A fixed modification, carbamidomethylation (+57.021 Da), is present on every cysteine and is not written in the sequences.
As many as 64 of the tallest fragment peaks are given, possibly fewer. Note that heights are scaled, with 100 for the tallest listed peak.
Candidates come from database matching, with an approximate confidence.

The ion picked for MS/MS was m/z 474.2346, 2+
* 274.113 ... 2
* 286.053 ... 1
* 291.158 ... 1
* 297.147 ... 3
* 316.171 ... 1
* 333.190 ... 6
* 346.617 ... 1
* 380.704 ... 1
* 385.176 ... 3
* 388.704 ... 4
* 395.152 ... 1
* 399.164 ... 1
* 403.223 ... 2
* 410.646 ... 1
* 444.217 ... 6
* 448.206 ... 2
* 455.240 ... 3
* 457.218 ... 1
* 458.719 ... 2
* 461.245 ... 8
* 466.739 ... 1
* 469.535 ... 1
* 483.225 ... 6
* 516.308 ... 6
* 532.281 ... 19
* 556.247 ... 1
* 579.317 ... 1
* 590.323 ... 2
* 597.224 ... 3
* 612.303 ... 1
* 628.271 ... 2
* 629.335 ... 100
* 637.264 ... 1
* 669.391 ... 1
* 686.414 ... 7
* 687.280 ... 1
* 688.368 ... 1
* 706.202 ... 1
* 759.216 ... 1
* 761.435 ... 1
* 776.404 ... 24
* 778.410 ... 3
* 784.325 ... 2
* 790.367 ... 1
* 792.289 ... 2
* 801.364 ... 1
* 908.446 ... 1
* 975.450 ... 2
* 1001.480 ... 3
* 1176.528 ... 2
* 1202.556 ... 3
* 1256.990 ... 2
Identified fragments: 333.190: y2, 388.704: y6 2+, 399.164: b4-NH3, 444.217: y3-NH3, 461.245: y3, 532.281: y4, 612.303: y5-NH3, 629.335: y5, 776.404: y6, 784.325: b7-NH3, 801.364: b7
Top candidate: GNFPAQWK, probability 0.99
PTMs: none
Error: -12.1 ppm
Share of listed intensity explained: 67%
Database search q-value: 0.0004
Neutral mass: 946.455 Da
Order not fixed by the main ion series: G1-N2

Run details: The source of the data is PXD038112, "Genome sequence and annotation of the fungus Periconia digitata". organism=Periconia digitata. Sample conditions: strain: Y3 (CNCM I-4278); material: mycelium. Protein digestion was performed with trypsin. Spectra were acquired on timsTOF Pro.